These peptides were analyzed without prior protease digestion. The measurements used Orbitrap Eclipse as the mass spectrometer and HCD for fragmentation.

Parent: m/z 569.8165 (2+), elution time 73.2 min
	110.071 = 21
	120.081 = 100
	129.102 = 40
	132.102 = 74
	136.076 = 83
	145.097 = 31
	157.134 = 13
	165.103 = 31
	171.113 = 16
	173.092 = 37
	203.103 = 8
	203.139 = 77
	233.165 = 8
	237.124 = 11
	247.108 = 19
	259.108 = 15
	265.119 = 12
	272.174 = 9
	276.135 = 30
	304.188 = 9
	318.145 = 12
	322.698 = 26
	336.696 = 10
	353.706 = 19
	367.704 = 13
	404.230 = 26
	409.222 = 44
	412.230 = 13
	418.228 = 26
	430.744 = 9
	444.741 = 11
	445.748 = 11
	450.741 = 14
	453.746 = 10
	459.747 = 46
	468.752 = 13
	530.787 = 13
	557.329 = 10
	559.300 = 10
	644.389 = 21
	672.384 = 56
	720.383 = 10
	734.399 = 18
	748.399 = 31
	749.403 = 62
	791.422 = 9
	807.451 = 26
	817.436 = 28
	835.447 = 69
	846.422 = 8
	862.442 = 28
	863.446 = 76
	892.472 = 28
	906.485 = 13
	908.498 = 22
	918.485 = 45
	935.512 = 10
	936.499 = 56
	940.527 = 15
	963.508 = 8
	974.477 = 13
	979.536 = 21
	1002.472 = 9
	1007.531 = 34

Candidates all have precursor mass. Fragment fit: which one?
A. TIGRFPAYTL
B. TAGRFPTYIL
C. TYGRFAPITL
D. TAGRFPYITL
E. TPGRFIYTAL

Answer: E, TPGRFIYTAL.

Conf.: very strong
Assignments:
ion	m/z
y1	132.10
y2	203.14
y3	304.19
y8	940.53
b4	412.23
b5	559.30
b6	672.38
b6^2	336.70
b7	835.45
b7^2	418.23
b8	936.50
b8^2	468.75
b9	1007.53
b7-H2O	817.44
b7-H2O^2	409.22
b8-H2O	918.49
b8-H2O^2	459.75
a2	171.11
a6	644.39
a7	807.45
a8	908.50
a9	979.54
int TA-CO	145.10
int TA	173.09
int YT-CO	237.12
int YT-H2O	247.11
int YT	265.12
int PGRFIY	734.40
immonium F	120.08
immonium Y	136.08